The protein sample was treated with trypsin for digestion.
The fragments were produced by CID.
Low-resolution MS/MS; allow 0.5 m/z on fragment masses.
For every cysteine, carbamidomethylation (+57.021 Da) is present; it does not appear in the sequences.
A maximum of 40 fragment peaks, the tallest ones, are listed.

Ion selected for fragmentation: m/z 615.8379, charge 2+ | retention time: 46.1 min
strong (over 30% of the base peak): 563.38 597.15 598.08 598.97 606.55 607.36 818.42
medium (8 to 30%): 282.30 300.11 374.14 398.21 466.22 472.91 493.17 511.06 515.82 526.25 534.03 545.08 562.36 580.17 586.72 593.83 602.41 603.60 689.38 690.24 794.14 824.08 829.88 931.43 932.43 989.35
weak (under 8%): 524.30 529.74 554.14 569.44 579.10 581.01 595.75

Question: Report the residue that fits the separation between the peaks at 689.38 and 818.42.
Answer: Delta = 129.04; match: glutamate (E) (residue mass 129.04).

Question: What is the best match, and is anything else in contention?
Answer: ISVLESDIAQR
ID confidence: almost certain, 99%

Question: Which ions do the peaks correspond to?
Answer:
282.30  b3-H2O
300.11  b3
374.14  y3
466.22  y8²⁺
515.82  y9²⁺
524.30  b5-H2O
602.41  y5
606.55  precursor-H2O²⁺
689.38  y6
690.24  y6 13C
818.42  y7
931.43  y8
932.43  y8 13C

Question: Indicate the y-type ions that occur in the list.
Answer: y3, y5, y6, y7, y8 and y9.

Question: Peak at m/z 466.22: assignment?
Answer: It is y8²⁺ at m/z 466.22: the last 8 residues (LESDIAQR), charge 2+.

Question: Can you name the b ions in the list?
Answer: b3.

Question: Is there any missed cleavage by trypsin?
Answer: The peptide contains none.